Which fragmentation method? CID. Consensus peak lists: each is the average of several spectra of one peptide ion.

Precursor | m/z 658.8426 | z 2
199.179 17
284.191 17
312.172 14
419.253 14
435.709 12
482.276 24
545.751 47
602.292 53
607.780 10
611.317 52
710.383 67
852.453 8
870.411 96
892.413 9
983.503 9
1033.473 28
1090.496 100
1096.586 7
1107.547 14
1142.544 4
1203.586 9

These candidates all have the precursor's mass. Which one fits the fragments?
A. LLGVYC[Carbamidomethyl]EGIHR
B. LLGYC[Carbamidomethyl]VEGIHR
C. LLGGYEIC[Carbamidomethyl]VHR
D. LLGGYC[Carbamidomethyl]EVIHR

Candidate B, LLGYC[Carbamidomethyl]VEGIHR.

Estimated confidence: 99%
Identified fragments: 199.179 [a2], 284.191 [b3], 312.172 [y2], 435.709 [y7++], 482.276 [y4], 545.751 [y9++], 602.292 [y10++], 611.317 [y5], 710.383 [y6], 870.411 [y7], 892.413 [b8], 1033.473 [y8], 1090.496 [y9], 1142.544 [b10], 1203.586 [y10]